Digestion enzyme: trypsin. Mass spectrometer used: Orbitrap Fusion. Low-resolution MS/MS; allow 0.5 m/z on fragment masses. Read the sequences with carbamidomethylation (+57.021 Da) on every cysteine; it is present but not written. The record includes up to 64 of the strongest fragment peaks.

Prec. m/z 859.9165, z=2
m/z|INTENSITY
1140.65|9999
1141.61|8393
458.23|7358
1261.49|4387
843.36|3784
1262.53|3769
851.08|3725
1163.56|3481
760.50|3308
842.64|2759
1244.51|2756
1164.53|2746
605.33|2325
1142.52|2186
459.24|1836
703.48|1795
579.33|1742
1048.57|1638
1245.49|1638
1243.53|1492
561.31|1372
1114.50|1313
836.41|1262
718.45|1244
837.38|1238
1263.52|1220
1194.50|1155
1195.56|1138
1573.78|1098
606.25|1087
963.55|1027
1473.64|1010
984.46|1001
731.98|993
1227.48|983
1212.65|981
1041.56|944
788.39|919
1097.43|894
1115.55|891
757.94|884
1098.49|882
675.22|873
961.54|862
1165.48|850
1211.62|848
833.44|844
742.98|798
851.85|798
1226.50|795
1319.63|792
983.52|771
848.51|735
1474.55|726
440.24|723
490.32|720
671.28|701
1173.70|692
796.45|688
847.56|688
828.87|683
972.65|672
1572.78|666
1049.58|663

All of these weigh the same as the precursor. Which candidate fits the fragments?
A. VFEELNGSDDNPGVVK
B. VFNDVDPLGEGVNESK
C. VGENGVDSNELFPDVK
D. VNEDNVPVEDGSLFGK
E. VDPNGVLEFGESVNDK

Answer: C
Match counts for b and y ions: 4 for A, 2 for B, 14 for C, 5 for D and 2 for E.

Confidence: 99%
Peaks accounted for:
458.23: y4
459.24: y4 isotope
605.33: y5
606.25: y5 isotope
671.28: b7
718.45: y6
847.56: y7
851.08: precursor-H2O^2+
961.54: y8
983.52: b10-H2O
984.46: b10-NH3
1048.57: y9
1049.58: y9 isotope
1097.43: b11-NH3
1114.50: b11
1115.55: b11 isotope
1163.56: y10
1164.53: y10 isotope
1243.53: b12-H2O
1244.51: b12-NH3
1245.49: b12-NH3 isotope
1261.49: b12
1319.63: y12
1473.64: b14
1474.55: b14 isotope
1572.78: b15